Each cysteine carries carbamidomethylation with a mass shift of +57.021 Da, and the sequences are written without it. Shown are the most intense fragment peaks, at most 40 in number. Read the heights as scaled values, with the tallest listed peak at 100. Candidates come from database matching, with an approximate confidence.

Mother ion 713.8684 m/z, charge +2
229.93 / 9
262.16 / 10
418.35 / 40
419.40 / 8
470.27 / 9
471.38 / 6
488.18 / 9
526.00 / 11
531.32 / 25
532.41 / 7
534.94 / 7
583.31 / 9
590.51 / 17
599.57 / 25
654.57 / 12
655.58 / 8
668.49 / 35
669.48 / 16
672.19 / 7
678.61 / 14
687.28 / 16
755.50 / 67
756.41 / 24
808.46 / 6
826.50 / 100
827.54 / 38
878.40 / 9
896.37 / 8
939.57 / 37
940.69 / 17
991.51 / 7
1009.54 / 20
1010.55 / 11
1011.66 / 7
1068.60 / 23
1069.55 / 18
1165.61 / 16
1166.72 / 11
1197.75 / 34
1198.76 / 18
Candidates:
  TQEEIASHIGVSR 99%
Mods: none | Chemical formula: C59H99N19O22 | Calculated monoisotopic mass: 1425.7212 Da | Precursor mass error: +0.7 ppm | Share of listed intensity explained: 92% | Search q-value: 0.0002
Peak labels:
- y2, 262.16
- y4, 418.35
- y4 isotope, 419.40
- b4-H2O, 470.27
- b4, 488.18
- y10-H2O 2+, 526.00
- y5, 531.32
- y5 isotope, 532.41
- y10 2+, 534.94
- b5-H2O, 583.31
- y11-H2O 2+, 590.51
- y11 2+, 599.57
- y12-H2O 2+, 654.57
- y6, 668.49
- y6 isotope, 669.48
- b6, 672.19
- y7, 755.50
- y7 isotope, 756.41
- y8-H2O, 808.46
- y8, 826.50
- y8 isotope, 827.54
- b8-H2O, 878.40
- b8, 896.37
- y9, 939.57
- y9 isotope, 940.69
- b9-H2O, 991.51
- b9, 1009.54
- b9 isotope, 1010.55
- y10, 1068.60
- y10 isotope, 1069.55
- b11, 1165.61
- b11 isotope, 1166.72
- y11, 1197.75
- y11 isotope, 1198.76

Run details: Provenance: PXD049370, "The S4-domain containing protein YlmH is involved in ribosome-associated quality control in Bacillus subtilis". Sample: Bacillus subtilis subsp. subtilis str. 168. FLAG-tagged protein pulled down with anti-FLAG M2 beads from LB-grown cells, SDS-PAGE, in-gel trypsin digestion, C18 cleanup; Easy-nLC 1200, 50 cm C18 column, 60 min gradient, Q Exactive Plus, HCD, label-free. Sample details: strain: 168; material: cells; medium: LB; extract: anti-FLAG affinity pull-down, in-gel tryptic digest. Cleaved with trypsin. Analysis was carried out on Q Exactive Plus. Fragment masses are of low resolution, good to about 0.5 m/z.